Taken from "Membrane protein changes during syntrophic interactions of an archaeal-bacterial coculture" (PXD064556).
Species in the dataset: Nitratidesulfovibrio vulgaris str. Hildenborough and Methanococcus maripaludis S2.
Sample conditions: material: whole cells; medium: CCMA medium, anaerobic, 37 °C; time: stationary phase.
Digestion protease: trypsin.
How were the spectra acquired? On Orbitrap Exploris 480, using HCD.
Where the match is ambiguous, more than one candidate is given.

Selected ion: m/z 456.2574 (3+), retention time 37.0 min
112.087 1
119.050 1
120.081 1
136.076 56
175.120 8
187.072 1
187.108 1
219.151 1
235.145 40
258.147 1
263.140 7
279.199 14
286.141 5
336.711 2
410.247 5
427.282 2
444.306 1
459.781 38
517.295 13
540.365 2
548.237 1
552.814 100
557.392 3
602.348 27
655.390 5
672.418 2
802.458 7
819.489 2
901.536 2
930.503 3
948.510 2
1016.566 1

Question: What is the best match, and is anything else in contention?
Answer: YVADVFDILRR
Reliability: very high

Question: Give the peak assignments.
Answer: 175.120 y(1), 444.306 y(3), 557.392 y(4), 279.199 y(4)(2+), 672.418 y(5), 336.711 y(5)(2+), 819.489 y(6), 410.247 y(6)(2+), 459.781 y(7)(2+), 517.295 y(8)(2+), 552.814 y(9)(2+), 602.348 y(10)(2+), 263.140 b(2), 427.282 y(3)-17, 540.365 y(4)-17, 655.390 y(5)-17, 802.458 y(6)-17, 901.536 y(7)-17, 235.145 a(2), 187.072 int. AD, 286.141 int. VAD, 112.087 immonium R-17, 120.081 immonium F, 136.076 immonium Y

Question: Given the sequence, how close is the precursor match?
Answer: Using the theoretical m/z of 456.2541, one obtains an error of +7.2 ppm.

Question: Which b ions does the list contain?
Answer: b2.